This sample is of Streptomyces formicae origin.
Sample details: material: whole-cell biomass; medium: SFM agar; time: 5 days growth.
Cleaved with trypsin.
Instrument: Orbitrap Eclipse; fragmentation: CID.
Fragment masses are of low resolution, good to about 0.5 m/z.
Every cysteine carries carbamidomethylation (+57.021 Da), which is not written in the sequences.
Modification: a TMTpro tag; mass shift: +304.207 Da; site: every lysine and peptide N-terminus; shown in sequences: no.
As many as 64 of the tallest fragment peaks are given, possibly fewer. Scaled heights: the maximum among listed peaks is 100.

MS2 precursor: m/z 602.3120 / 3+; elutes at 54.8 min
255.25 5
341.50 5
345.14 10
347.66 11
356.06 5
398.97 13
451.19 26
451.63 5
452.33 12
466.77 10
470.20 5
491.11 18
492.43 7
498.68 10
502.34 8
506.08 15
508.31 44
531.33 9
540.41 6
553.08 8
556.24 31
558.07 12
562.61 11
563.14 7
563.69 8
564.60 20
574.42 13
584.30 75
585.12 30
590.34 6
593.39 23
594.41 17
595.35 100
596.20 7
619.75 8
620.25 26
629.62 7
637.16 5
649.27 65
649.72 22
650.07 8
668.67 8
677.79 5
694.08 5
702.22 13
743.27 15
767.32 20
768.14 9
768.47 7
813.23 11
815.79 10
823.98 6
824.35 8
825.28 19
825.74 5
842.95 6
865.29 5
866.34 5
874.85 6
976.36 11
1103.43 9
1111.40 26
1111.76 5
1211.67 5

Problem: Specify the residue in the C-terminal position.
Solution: K, that is, lysine.

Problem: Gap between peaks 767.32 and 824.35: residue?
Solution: The interval measures 57.03 and matches glycine (G), residue mass 57.02.

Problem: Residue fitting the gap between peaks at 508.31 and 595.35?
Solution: The interval measures 87.04 and matches serine (S), residue mass 87.03.

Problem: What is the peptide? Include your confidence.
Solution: DAEFGGDDVSGK, probability 99%

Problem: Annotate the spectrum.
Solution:
  347.66 y(4)++
  451.19 y(1)
  491.11 y(7)++ or b(2)
  498.68 b(7)++
  508.31 y(2)
  556.24 b(8)++
  584.30 y(9)-H2O++
  593.39 y(9)++
  595.35 y(3)
  596.20 y(3) iso1
  620.25 b(3)
  649.27 b(10)++
  668.67 b(11)-H2O++
  677.79 b(11)++
  767.32 b(4)
  768.14 b(4) iso1
  824.35 b(5)
  1111.40 b(8)

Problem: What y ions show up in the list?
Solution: y1, y2, y3, y4 and y9.

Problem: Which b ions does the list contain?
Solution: b3, b4, b5, b7, b8, b10 and b11.

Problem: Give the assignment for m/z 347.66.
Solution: The peak at m/z 347.66 is y(4)++: the last 4 residues (VSGK), charge 2+.